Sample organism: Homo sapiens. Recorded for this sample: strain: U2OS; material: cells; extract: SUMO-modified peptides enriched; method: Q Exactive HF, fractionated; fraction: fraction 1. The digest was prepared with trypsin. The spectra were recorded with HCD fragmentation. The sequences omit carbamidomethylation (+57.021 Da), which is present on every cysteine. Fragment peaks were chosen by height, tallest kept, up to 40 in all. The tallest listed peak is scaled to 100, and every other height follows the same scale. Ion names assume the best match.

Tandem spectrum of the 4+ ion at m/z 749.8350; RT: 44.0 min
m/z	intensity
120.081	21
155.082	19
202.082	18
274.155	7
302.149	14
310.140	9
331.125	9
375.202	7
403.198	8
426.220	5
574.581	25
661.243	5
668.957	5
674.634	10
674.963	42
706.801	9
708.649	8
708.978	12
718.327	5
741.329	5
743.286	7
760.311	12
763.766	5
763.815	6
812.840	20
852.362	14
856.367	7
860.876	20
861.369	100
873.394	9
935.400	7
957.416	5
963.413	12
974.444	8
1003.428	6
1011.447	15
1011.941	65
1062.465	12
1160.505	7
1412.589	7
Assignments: y14++ 861.369 | y17++ 1011.941 | y17+++ 674.963 | y14+++ 574.581 | imm. F 120.081 | y13++ 812.840 | internal PG 155.082 | b2 202.082 | b19++ 1011.447 | y14-H2O++ 852.362 | internal PGF 302.149 | y16++ 963.413 | b7 760.311 | y18++ 1062.465 | y18+++ isotope 708.978 | internal PPN(+0.98) 310.140 | b3 331.125 | y11++ 706.801 | b8 873.394 | y18+++ 708.649 | internal TPGF 403.198 | b9 974.444 | b8-NH3 856.367 | y11 1412.589 | b7-NH3 743.286 | y9 1160.505 | y17-NH3++ 1003.428 | y5 718.327 | b6 661.243 | y3 426.220 | b9-NH3 957.416
Possible sequences:
1) SNENSEVITPGFPPN(+0.98)HDQGEQYEHNR 0.99
Elemental formula: C126H182N38O48
Calculated monoisotopic mass: 2995.2969 Da
Mass error: +4.7 ppm
Matched intensity: 88%
Bond coverage: 14 of 25
Species: Homo sapiens
Precursor neutral mass: 2995.311 Da